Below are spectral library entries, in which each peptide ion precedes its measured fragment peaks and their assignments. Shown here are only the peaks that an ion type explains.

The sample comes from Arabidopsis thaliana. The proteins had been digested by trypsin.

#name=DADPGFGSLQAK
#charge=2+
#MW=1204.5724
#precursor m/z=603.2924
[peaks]
    147.112 (Intensität 3) y1
    155.080 (Intensität 17) int(PG)
    159.075 (Intensität 35) a2
    185.091 (Intensität 3) int(DP-CO)
    187.070 (Intensität 40) b2
    213.086 (Intensität 3) int(DP)
    218.149 (Intensität 9) y2
    242.149 (Intensität 3) int(LQ)
    270.106 (Intensität 10) int(DPG)
    302.096 (Intensität 17) b3
    329.180 (Intensität 10) y3-NH3
    346.208 (Intensität 9) y3
    359.170 (Intensität 3) int(PGFG)
    452.745 (Intensität 75) y9++
    459.288 (Intensität 4) y4
    546.320 (Intensität 3) y5
    750.411 (Intensität 40) y7
    807.430 (Intensität 69) y8
    904.483 (Intensität 100) y9
    1019.516 (Intensität 9) y10
Probability: 0.99

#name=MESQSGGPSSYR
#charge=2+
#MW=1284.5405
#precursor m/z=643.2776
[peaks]
    175.119 (Intensität 8) y1
    216.098 (Intensität 11) int(SQ)
    233.095 (Intensität 26) a2
    243.080 (Intensität 1) b2-H2O
    261.090 (Intensität 28) b2
    285.119 (Intensität 3) int(SQS-H2O)
    303.131 (Intensität 3) int(SQS)
    330.111 (Intensität 4) b3-H2O
    338.182 (Intensität 5) y2
    348.122 (Intensität 8) b3
    425.214 (Intensität 5) y3
    458.168 (Intensität 2) b4-H2O
    460.713 (Intensität 4) y9-H2O++
    476.183 (Intensität 1) b4
    504.229 (Intensität 2) y10-H2O++
    512.244 (Intensität 3) y4
    592.274 (Intensität 3) y5-NH3
    609.299 (Intensität 19) y5
    666.320 (Intensität 21) y6
    723.341 (Intensität 56) y7
    792.360 (Intensität 5) y8-H2O
    810.373 (Intensität 100) y8
    921.400 (Intensität 13) y9-NH3
    938.427 (Intensität 19) y9
    1007.452 (Intensität 4) y10-H2O
    1008.438 (Intensität 8) y10-NH3
    1025.463 (Intensität 71) y10
    1137.480 (Intensität 5) y11-NH3
    1154.507 (Intensität 13) y11
Probability: 0.99

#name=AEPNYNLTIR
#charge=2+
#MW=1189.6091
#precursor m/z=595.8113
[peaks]
    173.092 (Intensität 22) a2
    175.119 (Intensität 14) y1
    184.107 (Intensität 5) int(PN-CO)
    197.129 (Intensität 5) int(LT-H2O)
    201.088 (Intensität 12) b2
    212.104 (Intensität 32) int(PN)
    215.140 (Intensität 15) int(LT)
    288.203 (Intensität 6) y2
    375.165 (Intensität 9) int(PNY)
    389.251 (Intensität 19) y3
    487.259 (Intensität 21) y8-NH3++
    495.772 (Intensität 100) y8++
    502.335 (Intensität 17) y4
    616.380 (Intensität 24) y5
    779.442 (Intensität 57) y6
    876.462 (Intensität 11) y7-NH3
    893.482 (Intensität 56) y7
    990.531 (Intensität 70) y8
Probability: 0.99

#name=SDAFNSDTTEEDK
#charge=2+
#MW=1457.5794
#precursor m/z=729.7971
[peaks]
    147.113 (Intensität 9) y1
    175.071 (Intensität 13) a2
    203.065 (Intensität 54) b2
    262.135 (Intensität 18) y2
    274.102 (Intensität 67) b3
    373.170 (Intensität 13) y3-H2O
    391.181 (Intensität 11) y3
    502.212 (Intensität 4) y4-H2O
    520.220 (Intensität 9) y4
    621.268 (Intensität 16) y5
    722.317 (Intensität 28) y6
    837.348 (Intensität 33) y7
    924.375 (Intensität 67) y8
    1021.396 (Intensität 30) y9-NH3
    1038.418 (Intensität 100) y9
    1185.486 (Intensität 39) y10
    1256.525 (Intensität 12) y11
Probability: 0.99

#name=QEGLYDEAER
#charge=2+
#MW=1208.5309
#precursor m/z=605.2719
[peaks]
    175.119 (Intensität 21) y1
    230.113 (Intensität 8) a2
    240.098 (Intensität 8) b2-H2O
    241.083 (Intensität 16) b2-NH3
    315.127 (Intensität 10) b3
    375.198 (Intensität 13) y3
    504.248 (Intensität 22) y4
    596.271 (Intensität 100) precursor-H2O++
    619.268 (Intensität 42) y5
    782.327 (Intensität 65) y6
    952.442 (Intensität 54) y8
Probability: 0.99